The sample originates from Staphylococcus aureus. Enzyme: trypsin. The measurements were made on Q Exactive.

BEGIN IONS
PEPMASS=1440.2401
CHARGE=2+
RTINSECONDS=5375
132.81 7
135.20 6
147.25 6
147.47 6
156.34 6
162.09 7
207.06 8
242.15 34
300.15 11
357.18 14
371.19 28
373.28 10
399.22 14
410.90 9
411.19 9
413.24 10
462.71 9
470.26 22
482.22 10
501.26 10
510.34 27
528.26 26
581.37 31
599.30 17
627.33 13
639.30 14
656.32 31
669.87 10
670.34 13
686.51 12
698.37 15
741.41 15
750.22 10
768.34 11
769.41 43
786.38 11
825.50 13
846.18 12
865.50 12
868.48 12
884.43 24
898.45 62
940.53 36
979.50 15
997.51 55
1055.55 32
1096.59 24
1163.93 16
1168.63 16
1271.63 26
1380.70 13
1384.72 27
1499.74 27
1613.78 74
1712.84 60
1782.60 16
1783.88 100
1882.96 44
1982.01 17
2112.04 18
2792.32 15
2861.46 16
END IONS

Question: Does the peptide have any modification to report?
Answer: No modification to report.

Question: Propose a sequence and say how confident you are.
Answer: {"IQEVEGLEVVAVNDLTDDDMLAHLLK": "99%"}

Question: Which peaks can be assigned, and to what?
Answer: 242.15 [b2], 300.15 [internal EGL], 357.18 [internal QEV], 371.19 [b3], 373.28 [y3], 399.22 [internal VEGL], 470.26 [b4], 510.34 [y4], 581.37 [y5], 599.30 [b5], 639.30 [b6-NH3], 656.32 [b6], 741.41 [a7], 769.41 [b7], 825.50 [y7], 898.45 [b8], 940.53 [y8], 979.50 [b9-H2O], 997.51 [b9], 1055.55 [y9], 1096.59 [b10], 1271.63 [y11], 1384.72 [y12], 1499.74 [y13], 1613.78 [y14], 1712.84 [y15], 1783.88 [y16], 1882.96 [y17], 1982.01 [y18]

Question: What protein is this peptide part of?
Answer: Glyceraldehyde-3-phosphate dehydrogenase (gapA, P0A038), residues 21 to 46; it is shared, with other genes numbering 6.

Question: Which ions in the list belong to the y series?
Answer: y3, y4, y5, y7, y8, y9, y11, y12, y13, y14, y15, y16, y17 and y18.